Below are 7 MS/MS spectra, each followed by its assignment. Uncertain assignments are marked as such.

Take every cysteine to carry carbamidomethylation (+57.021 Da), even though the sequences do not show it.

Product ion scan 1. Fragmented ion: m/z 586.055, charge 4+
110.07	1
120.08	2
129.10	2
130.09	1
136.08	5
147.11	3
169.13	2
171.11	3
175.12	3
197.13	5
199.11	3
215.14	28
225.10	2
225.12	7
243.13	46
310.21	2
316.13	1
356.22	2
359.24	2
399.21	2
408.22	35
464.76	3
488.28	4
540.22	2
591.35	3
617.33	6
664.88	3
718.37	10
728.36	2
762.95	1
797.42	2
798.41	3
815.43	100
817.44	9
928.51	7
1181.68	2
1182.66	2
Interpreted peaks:
136.08: immonium Y
664.88: y11^2
147.11: y1
591.35: y10^2
225.10: b2
1181.68: y10
129.10: y1-H2O
120.08: immonium F
540.22: b5
762.95: y13^2
130.09: y1-NH3
110.07: immonium H
Call: SHPAM[Oxidation]YNPVFPMNNRPIVIK
Probability: 90%
Next best: none in contention

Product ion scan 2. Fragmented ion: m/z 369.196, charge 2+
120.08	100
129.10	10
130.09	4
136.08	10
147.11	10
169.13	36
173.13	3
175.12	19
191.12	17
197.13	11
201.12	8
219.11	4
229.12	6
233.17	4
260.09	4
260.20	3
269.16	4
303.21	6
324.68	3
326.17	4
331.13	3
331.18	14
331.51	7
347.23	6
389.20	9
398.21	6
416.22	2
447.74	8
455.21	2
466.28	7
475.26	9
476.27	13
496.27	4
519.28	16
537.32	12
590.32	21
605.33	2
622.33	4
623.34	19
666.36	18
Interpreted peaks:
120.08: immonium F
590.32: y6
191.12: a2
519.28: y5
147.11: y1
129.10: y1-H2O
201.12: SL internal
347.23: y3
260.09: GDS internal
130.09: y1-NH3
219.11: b2
331.13: AGDS internal
260.20: y2
173.13: SL-CO internal
Call: FAGDSLK
Probability: 99%
Next best: none in contention

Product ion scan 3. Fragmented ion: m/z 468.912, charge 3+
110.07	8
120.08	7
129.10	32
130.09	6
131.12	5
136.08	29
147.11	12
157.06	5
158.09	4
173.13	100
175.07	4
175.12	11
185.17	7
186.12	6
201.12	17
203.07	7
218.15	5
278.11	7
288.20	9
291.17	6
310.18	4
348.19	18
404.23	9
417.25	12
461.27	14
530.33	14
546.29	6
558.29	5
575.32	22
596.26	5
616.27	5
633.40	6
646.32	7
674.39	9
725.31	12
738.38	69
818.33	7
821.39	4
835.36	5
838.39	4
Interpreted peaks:
417.25: y3
175.12: y1
674.39: y5
646.32: y10^2
546.29: y4
158.09: y1-NH3
Call: LCETNIKELER
Probability: 90%
Next best: none in contention

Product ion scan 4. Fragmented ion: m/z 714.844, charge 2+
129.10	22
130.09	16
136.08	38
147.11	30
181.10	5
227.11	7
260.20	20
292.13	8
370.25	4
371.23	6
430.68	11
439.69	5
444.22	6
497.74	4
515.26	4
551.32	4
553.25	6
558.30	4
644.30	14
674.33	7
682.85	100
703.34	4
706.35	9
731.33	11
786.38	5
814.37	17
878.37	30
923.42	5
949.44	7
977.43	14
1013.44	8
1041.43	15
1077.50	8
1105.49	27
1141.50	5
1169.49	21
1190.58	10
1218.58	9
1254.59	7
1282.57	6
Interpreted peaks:
682.85: precursor-CH4SO^2
136.08: immonium Y
147.11: y1
878.37: b8
1105.49: b10-CH4SO
129.10: y1-H2O
1169.49: b10
260.20: y2
814.37: b8-CH4SO
130.09: y1-NH3
1041.43: b9
644.30: b6
977.43: b9-CH4SO
430.68: b8-H2O^2
731.33: b7
1218.58: b11-CH4SO
1013.44: a9
292.13: YQ internal
227.11: b2-NH3
1254.59: a11
444.22: b4
1282.57: b11
371.23: y3-NH3
1141.50: a10
439.69: b8^2
370.25: y3-H2O
551.32: y4
515.26: b5
703.34: a7
Call: SRAEAESM[Oxidation]YQIK
Probability: 99%
Next best: none in contention

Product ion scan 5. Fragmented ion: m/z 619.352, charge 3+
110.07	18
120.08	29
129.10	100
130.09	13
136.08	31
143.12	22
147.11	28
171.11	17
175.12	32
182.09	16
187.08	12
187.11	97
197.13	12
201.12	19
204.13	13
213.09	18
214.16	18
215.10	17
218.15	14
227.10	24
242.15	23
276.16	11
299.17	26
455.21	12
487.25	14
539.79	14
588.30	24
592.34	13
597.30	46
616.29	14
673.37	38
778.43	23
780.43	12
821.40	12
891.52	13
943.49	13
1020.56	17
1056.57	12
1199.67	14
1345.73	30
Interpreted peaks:
129.10: a2
673.37: y12^2
1345.73: y12
299.17: GIQ internal
778.43: y7
1020.56: y9
592.34: y5
891.52: y8
455.21: PEVE internal
276.16: y2
Call: VGIQLPEVELSVSTKKE
Probability: 90%
Next best: none in contention

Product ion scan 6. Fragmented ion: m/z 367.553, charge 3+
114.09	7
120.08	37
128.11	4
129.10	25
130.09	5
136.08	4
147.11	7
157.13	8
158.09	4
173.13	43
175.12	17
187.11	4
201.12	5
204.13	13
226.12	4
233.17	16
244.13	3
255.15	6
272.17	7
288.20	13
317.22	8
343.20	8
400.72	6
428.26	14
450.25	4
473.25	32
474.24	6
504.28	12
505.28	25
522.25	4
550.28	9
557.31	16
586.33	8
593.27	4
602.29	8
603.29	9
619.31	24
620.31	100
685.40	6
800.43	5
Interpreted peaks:
129.10: y1-H2O
204.13: y2
317.22: y3
343.20: y7-NH3^2
147.11: y1
685.40: y7-NH3
255.15: b4-H2O^2
130.09: y1-NH3
187.11: y2-NH3
Call: LREQGSLLGK
Probability: 90%
Next best: none in contention

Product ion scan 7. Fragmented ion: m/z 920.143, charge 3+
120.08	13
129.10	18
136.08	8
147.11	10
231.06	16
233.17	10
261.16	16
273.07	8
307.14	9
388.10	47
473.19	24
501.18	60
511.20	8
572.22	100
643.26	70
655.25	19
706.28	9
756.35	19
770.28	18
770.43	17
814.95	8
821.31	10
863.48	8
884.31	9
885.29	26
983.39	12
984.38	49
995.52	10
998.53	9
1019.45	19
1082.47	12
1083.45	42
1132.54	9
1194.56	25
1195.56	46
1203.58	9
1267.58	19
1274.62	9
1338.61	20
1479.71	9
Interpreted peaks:
129.10: y1-H2O
770.43: y6
120.08: immonium F
147.11: y1
995.52: b8
998.53: y8
136.08: immonium Y
Call: YKLDFSLQPETGPGNLIDPIHEFK
Probability: 60%
Next best: none in contention

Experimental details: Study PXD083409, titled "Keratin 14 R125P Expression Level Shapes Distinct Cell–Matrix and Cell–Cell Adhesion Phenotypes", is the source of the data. The sample was sourced from Homo sapiens. Enzyme: trypsin. Data were collected on Q Exactive HF.